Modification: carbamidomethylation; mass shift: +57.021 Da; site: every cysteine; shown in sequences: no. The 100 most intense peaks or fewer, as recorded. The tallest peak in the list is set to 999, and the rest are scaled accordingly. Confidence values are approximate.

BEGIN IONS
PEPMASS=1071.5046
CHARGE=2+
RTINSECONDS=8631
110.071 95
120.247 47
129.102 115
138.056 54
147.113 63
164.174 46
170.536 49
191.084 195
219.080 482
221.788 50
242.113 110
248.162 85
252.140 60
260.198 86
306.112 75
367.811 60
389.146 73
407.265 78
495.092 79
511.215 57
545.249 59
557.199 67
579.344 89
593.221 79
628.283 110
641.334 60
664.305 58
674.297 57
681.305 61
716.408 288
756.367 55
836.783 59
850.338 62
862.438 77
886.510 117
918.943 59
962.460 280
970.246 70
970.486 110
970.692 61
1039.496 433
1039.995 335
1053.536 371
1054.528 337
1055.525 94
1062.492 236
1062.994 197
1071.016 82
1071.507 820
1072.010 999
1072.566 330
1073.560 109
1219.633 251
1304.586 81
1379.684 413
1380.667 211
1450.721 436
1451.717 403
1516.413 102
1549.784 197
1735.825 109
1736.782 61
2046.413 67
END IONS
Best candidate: M(ox)ASTGEVACFGEGIHTAFLK
Probability correct: 0.99
Alternative assignments: none
Chemical formula: C93H144N24O30S2; Monoisotopic mass: 2140.9922 Da; Share of listed intensity explained: 68%; From protein: Carbamoyl-phosphate synthase [ammonia], mitochondrial (CPS1, P31327); Residues: 1329-1348; Organism: Homo sapiens; Observed mass: 2140.995 Da; Residues the ladder does not order: M1-A2, G5-E6, F10-E12, G13-I14, T16-A17
Peak annotations: 147.113 = y1 | 260.198 = y2 | 407.265 = y3 | 579.344 = y5 | 716.408 = y6 | 886.510 = y8 | 1219.633 = y11 | 1379.684 = y12 | 1450.721 = y13 | 1549.784 = y14 | 1735.825 = y16 | 918.943 = y17^2 | 962.460 = y18^2 | 219.080 = b2 | 306.112 = b3 | 593.221 = b6 | 129.102 = y1-H2O | 242.113 = b3-CH4SO | 389.146 = b4-H2O | 191.084 = a2 | 1039.496 = precursor-CH4SO^2 | 1062.492 = precursor-H2O^2 | 1071.507 = precursor^2 | 110.071 = immonium H | 1039.995 = precursor-CH4SO^2 isotope | 1062.994 = precursor-H2O^2 isotope | 1072.010 = precursor^2 isotope | 1451.717 = y13 isotope

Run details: Derived from Homo sapiens. Sample conditions: method: Q Exactive, LC-MS/MS. Fragmentation mode: HCD.